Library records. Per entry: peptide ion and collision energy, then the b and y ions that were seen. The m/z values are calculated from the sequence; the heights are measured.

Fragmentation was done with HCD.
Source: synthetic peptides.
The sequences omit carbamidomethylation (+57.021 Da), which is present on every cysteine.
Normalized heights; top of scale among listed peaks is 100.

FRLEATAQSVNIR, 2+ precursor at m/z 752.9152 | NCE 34
m/z 175.12; rel 100; label y1,
m/z 959.53; rel 88; label y9,
m/z 1201.65; rel 88; label y11,
m/z 888.49; rel 62; label y8,
m/z 1088.57; rel 62; label y10,
m/z 546.30; rel 50; label b4,
m/z 787.44; rel 50; label y7,
m/z 304.18; rel 38; label b2,
m/z 1217.63; rel 38; label b11,
m/z 288.20; rel 25; label y2,
m/z 588.35; rel 25; label y5,
m/z 716.40; rel 25; label y6,
m/z 718.39; rel 25; label b6,
m/z 789.43; rel 25; label b7,
m/z 917.48; rel 25; label b8,
m/z 1004.52; rel 25; label b9,
m/z 1103.58; rel 25; label b10,
m/z 502.76; rel 12; label b9++

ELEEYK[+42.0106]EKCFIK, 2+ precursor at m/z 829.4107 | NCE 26
m/z 708.35; rel 100; label y10++,
m/z 824.43; rel 95; label y6,
m/z 147.11; rel 92; label y1,
m/z 994.54; rel 86; label y7,
m/z 1157.60; rel 85; label y8,
m/z 695.39; rel 61; label y5,
m/z 243.13; rel 60; label b2,
m/z 567.30; rel 58; label y4,
m/z 1286.64; rel 56; label y9,
m/z 643.83; rel 51; label y9++,
m/z 579.30; rel 44; label y8++,
m/z 372.18; rel 42; label b3,
m/z 764.89; rel 42; label y11++,
m/z 260.20; rel 36; label y2,
m/z 1398.62; rel 35; label b10,
m/z 501.22; rel 30; label b4,
m/z 407.27; rel 18; label y3,
m/z 1251.56; rel 17; label b9,
m/z 1511.71; rel 16; label b11,
m/z 834.39; rel 13; label b6

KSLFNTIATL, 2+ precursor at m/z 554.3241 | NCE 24
m/z 233.15; rel 100; label y2,
m/z 875.50; rel 80; label b8,
m/z 804.46; rel 38; label b7,
m/z 132.10; rel 37; label y1,
m/z 488.78; rel 32; label b9++,
m/z 976.55; rel 32; label b9,
m/z 438.25; rel 20; label b8++,
m/z 304.19; rel 18; label y3,
m/z 402.73; rel 13; label b7++,
m/z 691.38; rel 13; label b6,
m/z 476.29; rel 7; label b4,
m/z 329.22; rel 3; label b3,
m/z 346.19; rel 3; label b6++,
m/z 417.27; rel 3; label y4,
m/z 518.32; rel 3; label y5,
m/z 590.33; rel 3; label b5,
m/z 632.36; rel 1; label y6

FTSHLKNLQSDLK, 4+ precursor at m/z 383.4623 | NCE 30
m/z 260.20; rel 100; label y2,
m/z 147.11; rel 74; label y1,
m/z 462.26; rel 42; label y4,
m/z 375.22; rel 19; label y3,
m/z 590.31; rel 14; label y5,
m/z 817.44; rel 9; label y7,
m/z 598.34; rel 5; label y10++,
m/z 399.23; rel 4; label y10+++,
m/z 428.24; rel 4; label y11+++,
m/z 703.40; rel 4; label y6,
m/z 249.12; rel 3; label b2,
m/z 409.22; rel 3; label y7++,
m/z 529.81; rel 3; label y9++,
m/z 586.30; rel 3; label b5

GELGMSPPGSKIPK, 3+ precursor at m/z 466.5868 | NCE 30
m/z 412.26; rel 100; label y8++,
m/z 726.45; rel 46; label y7,
m/z 187.07; rel 45; label b2,
m/z 823.50; rel 42; label y8,
m/z 455.77; rel 34; label y9++,
m/z 244.17; rel 29; label y2,
m/z 549.80; rel 23; label y11++,
m/z 363.73; rel 14; label y7++,
m/z 910.54; rel 13; label y9,
m/z 606.34; rel 8; label y12++,
m/z 629.40; rel 7; label y6,
m/z 147.11; rel 5; label y1,
m/z 300.16; rel 5; label b3,
m/z 521.29; rel 4; label y10++,
m/z 357.25; rel 2; label y3,
m/z 357.18; rel 1; label b4,
m/z 1098.60; rel 1; label y11